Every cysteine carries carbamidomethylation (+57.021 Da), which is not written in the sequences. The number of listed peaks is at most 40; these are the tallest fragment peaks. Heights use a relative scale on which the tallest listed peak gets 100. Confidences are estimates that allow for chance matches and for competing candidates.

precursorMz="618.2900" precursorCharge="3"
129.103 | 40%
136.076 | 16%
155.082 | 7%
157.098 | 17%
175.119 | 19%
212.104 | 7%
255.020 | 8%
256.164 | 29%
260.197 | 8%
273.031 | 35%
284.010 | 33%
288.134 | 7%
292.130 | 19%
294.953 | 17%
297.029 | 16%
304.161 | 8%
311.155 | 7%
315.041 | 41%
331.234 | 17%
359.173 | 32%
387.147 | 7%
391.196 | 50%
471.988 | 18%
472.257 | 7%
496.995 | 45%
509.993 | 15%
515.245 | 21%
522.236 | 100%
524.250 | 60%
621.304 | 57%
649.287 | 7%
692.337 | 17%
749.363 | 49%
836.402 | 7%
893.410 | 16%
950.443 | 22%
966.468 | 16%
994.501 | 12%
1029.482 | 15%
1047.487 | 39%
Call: GVVYQEEPGGSGAVMSER with an M+1 precursor (0.90)
Modifications: none
Calculated mass: 1850.8469 Da
Explained intensity: 68%
Bond coverage: 13 of 17
Protein: C-Jun-amino-terminal kinase-interacting protein 4 (SPAG9, O60271)
Precursor neutral mass: 1851.848 Da (M+1 peak)
Order not fixed by the main ion series: G1-V2, Y4-E7
Identified fragments: y1 175.119, y2 304.161, y3 391.196, y4 522.236, y5 621.304, y5^2+ 311.155, y6 692.337, y7 749.363, y8 836.402, y9 893.410, y10 950.443, y11 1047.487, y11^2+ 524.250, b2 157.098, b3 256.164, y11-H2O 1029.482, y11-H2O^2+ 515.245, a2 129.103, internal PG 155.082, internal PGG 212.104, internal YQ 292.130, internal GAVM 359.173, Imm-Y 136.076

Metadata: This sample is of Homo sapiens origin. Tandem mass spectra were obtained by HCD.